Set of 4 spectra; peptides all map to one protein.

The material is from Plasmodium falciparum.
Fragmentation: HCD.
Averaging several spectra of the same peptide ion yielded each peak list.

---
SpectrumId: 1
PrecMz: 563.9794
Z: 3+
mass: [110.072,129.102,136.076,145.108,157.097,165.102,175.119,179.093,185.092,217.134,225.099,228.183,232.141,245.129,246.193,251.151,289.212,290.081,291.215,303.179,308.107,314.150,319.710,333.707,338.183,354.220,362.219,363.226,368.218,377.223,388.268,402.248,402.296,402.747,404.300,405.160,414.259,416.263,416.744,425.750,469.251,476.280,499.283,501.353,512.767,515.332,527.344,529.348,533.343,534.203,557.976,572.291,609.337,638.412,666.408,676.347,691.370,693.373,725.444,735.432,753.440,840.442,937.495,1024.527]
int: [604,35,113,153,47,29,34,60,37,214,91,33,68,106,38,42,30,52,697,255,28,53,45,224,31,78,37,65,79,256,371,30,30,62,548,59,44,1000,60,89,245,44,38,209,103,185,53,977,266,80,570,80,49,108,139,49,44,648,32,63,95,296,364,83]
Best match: [iTRAQ4plex]-SALLHSPFC[Carbamidomethyl]EIK[iTRAQ4plex]
Assignment confidence: 99%
Fragment matches: 416.26: b3; 529.35: b4; 291.22: y1; 693.37: y4; 110.07: imm. H; 557.98: prec-H2O^3+; 404.30: y2; 388.27: a3; 937.50: y6; 840.44: y5; 533.34: y3; 377.22: b6^2+; 303.18: b2; 469.25: y6^2+; 333.71: b5^2+; 217.13: int(PF-CO); 501.35: a4; 515.33: y3-H2O; 145.11: cleaved tag; 666.41: b5; 638.41: a5; 245.13: int(PF); 512.77: y7^2+; 753.44: b6; 225.10: int(HS); 425.75: b7^2+; 1024.53: y7; 534.20: int(PFC[Carbamidomethyl]E); 572.29: y8-H2O^2+; 368.22: b6-H2O^2+; 232.14: b1; 735.43: b6-H2O; 416.74: b7-H2O^2+; 405.16: int(PFC[Carbamidomethyl]); 290.08: int(C[Carbamidomethyl]E); 676.35: y4-NH3; 157.10: int(SP-CO); 251.15: int(LH); 499.28: b8^2+; 185.09: int(SP); 725.44: a6; 338.18: y4-H2O^2+; 308.11: int(FC[Carbamidomethyl])

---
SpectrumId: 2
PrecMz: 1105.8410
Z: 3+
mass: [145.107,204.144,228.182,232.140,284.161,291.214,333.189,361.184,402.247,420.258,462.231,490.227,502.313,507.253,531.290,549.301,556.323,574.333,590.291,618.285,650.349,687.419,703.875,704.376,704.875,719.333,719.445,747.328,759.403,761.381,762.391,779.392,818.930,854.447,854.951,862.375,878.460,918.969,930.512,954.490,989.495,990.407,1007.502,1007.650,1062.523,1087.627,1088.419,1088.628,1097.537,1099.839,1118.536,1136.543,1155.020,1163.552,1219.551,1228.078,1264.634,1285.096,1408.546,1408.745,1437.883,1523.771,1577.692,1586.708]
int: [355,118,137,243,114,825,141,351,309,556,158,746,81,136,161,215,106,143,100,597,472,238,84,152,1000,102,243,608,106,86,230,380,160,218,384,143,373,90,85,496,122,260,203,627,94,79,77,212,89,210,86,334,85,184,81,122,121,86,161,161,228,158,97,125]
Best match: [iTRAQ4plex]-SEEQENEDSTDAEAIDK[iTRAQ4plex]EEVETEEK[iTRAQ4plex]
Assignment confidence: 99%
Fragment matches: 704.88: y9^2+; 291.21: y1; 490.23: b3; 747.33: b5; 618.29: b4; 420.26: y2; 954.49: y14^2+; 650.35: y4; 854.95: y12^2+ isotope; 779.39: y5; 878.46: y6; 145.11: cleaved tag; 361.18: b2; 1136.54: y8; 402.25: y2-H2O; 990.41: b7; 232.14: b1; 762.39: y10^2+; 854.45: y12^2+; 549.30: y3; 1099.84: prec-H2O^3+; 1007.50: y7; 1163.55: y18^2+; 1408.55: b11; 1408.75: y9; 531.29: y3-H2O; 818.93: y11^2+; 462.23: a3; 1523.77: y10; 333.19: a2; 989.50: y7-H2O; 1228.08: y19^2+; 204.14: a1; 719.33: a5; 590.29: a4; 1062.52: y16^2+; 918.97: y13^2+; 1097.54: y17-NH3^2+; 761.38: y5-H2O; 1118.54: y8-H2O; 1285.10: y20^2+; 1155.02: b18^2+; 1088.42: b8-NH3

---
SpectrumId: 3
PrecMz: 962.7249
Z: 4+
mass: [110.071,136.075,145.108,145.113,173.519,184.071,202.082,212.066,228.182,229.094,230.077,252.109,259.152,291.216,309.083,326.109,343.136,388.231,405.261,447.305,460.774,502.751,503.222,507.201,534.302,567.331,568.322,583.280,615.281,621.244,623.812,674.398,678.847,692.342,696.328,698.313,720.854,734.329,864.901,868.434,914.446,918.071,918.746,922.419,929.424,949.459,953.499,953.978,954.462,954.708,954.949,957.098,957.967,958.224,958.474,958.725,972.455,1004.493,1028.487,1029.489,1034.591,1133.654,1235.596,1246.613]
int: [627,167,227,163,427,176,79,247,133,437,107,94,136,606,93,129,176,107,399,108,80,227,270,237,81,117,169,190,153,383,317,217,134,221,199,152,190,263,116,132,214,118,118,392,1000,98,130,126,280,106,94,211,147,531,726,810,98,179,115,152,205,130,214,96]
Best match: [iTRAQ4plex]-NEDNK[iTRAQ4plex]DLEHGSSNDVNNNTDTLVNNK[iTRAQ4plex]ENK[iTRAQ4plex]
Assignment confidence: 99%
Fragment matches: 958.73: prec-NH3^4+ isotope; 958.47: prec-NH3^4+; 110.07: imm. H; 291.22: y1; 958.22: prec-H2O^4+; 229.09: int(NN); 405.26: y2; 922.42: b14^2+; 623.81: b8^2+; 503.22: b3; 145.11: cleaved tag; 502.75: b6^2+; 692.34: b9^2+; 674.40: y9^2+; 1034.59: y6; 720.85: b10^2+; 1004.49: b6; 184.07: int(SN-H2O); 343.14: int(NNN); 615.28: b14^3+; 259.15: b1; 1133.65: y7; 953.50: y14^2+; 567.33: y7^2+; 864.90: b13^2+; 230.08: int(DN); 388.23: y2-NH3; 1246.61: b8; 534.30: y3; 460.77: y5^2+; 202.08: int(SN)

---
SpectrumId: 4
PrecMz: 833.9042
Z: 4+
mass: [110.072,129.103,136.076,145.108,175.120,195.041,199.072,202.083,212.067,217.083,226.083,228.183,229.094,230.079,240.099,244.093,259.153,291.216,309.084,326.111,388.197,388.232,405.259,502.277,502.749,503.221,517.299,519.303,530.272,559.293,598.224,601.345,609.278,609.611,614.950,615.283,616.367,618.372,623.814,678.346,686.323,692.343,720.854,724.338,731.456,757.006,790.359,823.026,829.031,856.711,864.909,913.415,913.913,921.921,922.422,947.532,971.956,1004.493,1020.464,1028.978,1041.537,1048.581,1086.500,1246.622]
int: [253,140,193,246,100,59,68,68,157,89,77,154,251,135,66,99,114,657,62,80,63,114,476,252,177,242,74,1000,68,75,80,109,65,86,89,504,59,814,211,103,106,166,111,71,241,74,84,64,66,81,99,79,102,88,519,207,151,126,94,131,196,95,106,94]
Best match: [iTRAQ4plex]-NEDNK[iTRAQ4plex]DLEHGSSNDVNNNTDTLVNNK[iTRAQ4plex]
Assignment confidence: 99%
Fragment matches: 519.30: y3; 618.37: y4; 291.22: y1; 922.42: b14^2+; 615.28: b14^3+; 405.26: y2; 110.07: imm. H; 502.28: y3-NH3; 229.09: int(NN); 145.11: cleaved tag; 503.22: b3; 731.46: y5; 623.81: b8^2+; 947.53: y7; 502.75: b6^2+; 692.34: b9^2+; 971.96: b15^2+; 230.08: int(DN); 1028.98: b16^2+; 1004.49: b6; 259.15: b1; 388.23: y2-NH3; 720.85: b10^2+; 601.35: y4-NH3; 686.32: b16^3+; 913.91: b14-NH3^2+; 864.91: b13^2+; 1048.58: y8; 1246.62: b8; 1020.46: b16-NH3^2+; 217.08: int(TD); 913.42: b14-H2O^2+; 559.29: b7^2+; 724.34: b17^3+; 199.07: int(TD-H2O); 202.08: int(SN); 388.20: b2

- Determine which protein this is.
  Surface protein P113 (P113, Q8ILP3).

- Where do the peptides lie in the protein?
  SALLHSPFCEIK (157-168), NEDNKDLEHGSSNDVNNNTDTLVNNK (301-326), NEDNKDLEHGSSNDVNNNTDTLVNNKENK (301-329), SEEQENEDSTDAEAIDKEEVETEEK (820-844).

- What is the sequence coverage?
  Coverage by residue: 66 of 969 (7%).